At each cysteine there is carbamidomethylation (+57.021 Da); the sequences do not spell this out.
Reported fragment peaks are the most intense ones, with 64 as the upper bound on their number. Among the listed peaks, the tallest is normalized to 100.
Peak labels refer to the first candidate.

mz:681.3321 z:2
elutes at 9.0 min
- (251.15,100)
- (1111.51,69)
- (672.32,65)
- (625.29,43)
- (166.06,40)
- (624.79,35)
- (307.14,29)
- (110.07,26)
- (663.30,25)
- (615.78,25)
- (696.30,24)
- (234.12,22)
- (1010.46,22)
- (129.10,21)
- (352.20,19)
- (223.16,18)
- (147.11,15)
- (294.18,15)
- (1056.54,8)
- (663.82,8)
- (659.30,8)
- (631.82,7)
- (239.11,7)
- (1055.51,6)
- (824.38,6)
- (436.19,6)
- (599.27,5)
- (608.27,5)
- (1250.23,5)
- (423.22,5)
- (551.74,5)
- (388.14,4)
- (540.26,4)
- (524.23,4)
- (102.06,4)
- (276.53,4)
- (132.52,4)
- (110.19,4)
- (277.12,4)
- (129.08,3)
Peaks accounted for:
- E immonium, 102.06
- H immonium, 110.07
- y1-H2O, 129.10
- y1, 147.11
- a2, 223.16
- internal-HT, 239.11
- b2, 251.15
- y2, 307.14
- b3, 352.20
- y3, 436.19
- b10-H2O^2, 599.27
- b10^2, 608.27
- y10-H2O^2, 615.78
- y10^2, 624.79
- y10^2 13C, 625.29
- precursor-H2O^2, 672.32
- y5, 696.30
- y8, 1010.46
- b9, 1055.51
- y9, 1111.51
Peptide: IHTGEKPYECK (confidence 0.70) / IHTGEKPYQ[Deamidated]CK (confidence 0.10) / LHTGEKPYQ[Deamidated]CK (confidence 0.05)
Observed mass: 1360.650 Da

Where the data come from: Biological source: Homo sapiens. Sample conditions: strain: U2OS; treatment: untreated; time: 0 h; extract: His10-SUMO-2 conjugate purification (denaturing). Proteins were cut into peptides with trypsin. Note that fragmentation was by HCD.